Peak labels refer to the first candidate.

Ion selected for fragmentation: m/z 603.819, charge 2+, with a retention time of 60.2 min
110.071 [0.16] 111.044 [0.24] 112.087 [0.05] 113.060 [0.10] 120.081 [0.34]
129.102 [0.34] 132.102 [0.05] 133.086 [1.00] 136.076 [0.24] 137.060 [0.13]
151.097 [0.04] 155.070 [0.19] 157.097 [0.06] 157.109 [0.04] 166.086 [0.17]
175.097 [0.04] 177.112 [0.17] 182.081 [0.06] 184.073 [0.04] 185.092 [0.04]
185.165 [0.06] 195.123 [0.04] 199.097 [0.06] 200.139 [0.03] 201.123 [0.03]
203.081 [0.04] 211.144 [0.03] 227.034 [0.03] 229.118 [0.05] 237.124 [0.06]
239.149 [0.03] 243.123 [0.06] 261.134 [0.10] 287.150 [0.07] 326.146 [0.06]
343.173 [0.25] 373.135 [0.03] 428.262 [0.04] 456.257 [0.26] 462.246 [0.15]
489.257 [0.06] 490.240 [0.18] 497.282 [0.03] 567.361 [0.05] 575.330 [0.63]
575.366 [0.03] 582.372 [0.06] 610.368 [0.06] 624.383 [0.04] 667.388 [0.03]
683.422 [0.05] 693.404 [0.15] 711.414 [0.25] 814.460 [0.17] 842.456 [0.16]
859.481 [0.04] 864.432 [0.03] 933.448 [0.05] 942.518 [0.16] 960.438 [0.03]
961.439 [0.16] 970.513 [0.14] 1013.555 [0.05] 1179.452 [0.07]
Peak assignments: 112.087 is immonium R-NH3; 120.081 is immonium F; 166.086 is y1; 237.124 is y2; 497.282 is b5; 582.372 is a6; 610.368 is b6; 683.422 is a7; 693.404 is b7-H2O; 711.414 is b7; 814.460 is a8; 842.456 is b8; 942.518 is a9; 970.513 is b9
Assignment: RPGVSLTMQAF
Probability correct: 99%
Modified residues: none
Elemental formula: C53H87N15O15S
Matched intensity: 24%
Bonds covered: 6 of 10
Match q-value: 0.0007
Order not fixed by the main ion series: R1-S5

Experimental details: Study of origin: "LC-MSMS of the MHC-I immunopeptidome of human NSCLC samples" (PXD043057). Species: Homo sapiens. Conditions of this sample: material: lung tumor tissue; clinical group: non-small cell lung carcinoma; extract: MHC class I immunoprecipitation (W6/32), eluted peptides. The peptides under study were measured in the absence of a protease digestion step. What were the spectra measured on? orbitrap.